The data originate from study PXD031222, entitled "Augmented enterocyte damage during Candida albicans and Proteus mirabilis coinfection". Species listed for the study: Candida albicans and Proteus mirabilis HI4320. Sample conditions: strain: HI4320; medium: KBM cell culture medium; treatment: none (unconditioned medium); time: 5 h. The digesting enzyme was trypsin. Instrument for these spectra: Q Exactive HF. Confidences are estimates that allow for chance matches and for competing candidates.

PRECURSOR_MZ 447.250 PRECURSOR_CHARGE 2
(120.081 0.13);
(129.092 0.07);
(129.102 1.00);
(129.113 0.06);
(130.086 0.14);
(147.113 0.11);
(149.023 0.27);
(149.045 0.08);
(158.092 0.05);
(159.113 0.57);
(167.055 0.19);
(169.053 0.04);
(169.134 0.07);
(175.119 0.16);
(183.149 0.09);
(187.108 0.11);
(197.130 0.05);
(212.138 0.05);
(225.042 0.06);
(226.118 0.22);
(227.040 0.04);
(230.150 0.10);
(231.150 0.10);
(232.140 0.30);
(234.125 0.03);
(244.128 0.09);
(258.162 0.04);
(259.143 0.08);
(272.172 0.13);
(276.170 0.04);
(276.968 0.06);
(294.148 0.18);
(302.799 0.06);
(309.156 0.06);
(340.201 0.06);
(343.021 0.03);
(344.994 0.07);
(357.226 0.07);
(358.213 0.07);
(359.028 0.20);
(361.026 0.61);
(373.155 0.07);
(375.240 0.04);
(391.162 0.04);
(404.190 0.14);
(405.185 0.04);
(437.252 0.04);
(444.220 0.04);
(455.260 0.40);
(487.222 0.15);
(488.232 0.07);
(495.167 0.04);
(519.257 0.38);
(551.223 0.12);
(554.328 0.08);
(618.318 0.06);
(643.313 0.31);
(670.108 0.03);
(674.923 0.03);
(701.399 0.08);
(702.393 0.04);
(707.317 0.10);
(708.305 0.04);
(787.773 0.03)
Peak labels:
- y1, 147.11
- y2, 294.15
- y4, 519.26
- y5, 618.32
- b2, 276.17
- b3, 375.24
- y1-H2O, 129.10
- y1-NH3, 130.09
- y2-CH4SO, 230.15
- y3-NH3, 405.19
- y5-CH4SO, 554.33
- y6-CH4SO, 701.40
- b2-H2O, 258.16
- b2-NH3, 259.14
- b3-H2O, 357.23
- b3-NH3, 358.21
- b4-NH3, 455.26
- internal-PQM[+15.9949], 373.16
- immonium F, 120.08
Best hit: KFVPQM[+15.9949]K
Estimated confidence: confident
PTMs: oxidation on M6
Monoisotopic mass: 892.4841 Da
Matched intensity: 37%
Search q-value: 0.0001
Protein's organism: Proteus mirabilis
Order not shown by the fragments: K1-F2, P4-Q5
Another precursor seems to contribute: SVGVM[+15.9949]GDGR, charge 2, m/z 447.21; its peaks: y1 175.12, b2 187.11, y2 232.14, b3 244.13, y4 404.19, y5 551.22, y7 707.32